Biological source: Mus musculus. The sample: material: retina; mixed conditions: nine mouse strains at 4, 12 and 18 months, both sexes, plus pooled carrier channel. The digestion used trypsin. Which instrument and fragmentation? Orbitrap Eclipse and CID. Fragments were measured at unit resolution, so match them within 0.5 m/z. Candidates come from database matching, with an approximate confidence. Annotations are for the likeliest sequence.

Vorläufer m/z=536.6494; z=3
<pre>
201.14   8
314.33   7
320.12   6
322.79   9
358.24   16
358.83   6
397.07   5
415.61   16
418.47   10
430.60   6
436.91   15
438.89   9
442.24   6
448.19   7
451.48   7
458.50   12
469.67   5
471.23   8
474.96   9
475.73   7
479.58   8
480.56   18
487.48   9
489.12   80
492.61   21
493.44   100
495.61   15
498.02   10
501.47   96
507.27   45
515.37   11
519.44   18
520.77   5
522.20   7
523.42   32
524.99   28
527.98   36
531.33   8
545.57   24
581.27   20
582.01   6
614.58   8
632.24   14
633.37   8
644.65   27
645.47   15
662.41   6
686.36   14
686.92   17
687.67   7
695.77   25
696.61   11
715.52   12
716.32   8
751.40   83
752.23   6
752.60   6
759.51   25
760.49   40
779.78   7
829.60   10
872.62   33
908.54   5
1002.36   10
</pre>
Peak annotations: {"y2-H2O": 201.14, "y3": 320.12, "b1": 418.47, "y4": 448.19, "b6++": 489.12, "y5": 519.44, "b7++": 545.57, "b8++": 581.27, "b3": 644.65, "b10++": 695.77, "b4": 715.52, "b11-H2O++": 751.40, "b5": 829.60}
Best candidate: [+304.2071]-ILLANFLAQTEA
Conf.: high
Modified residues: a TMTpro tag on the N-terminus
Calculated mass: 1606.9255 Da
Precursor error: +0.5 ppm
Bonds covered: 9 of 11
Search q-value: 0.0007
Stretches of unproven order: E11-A12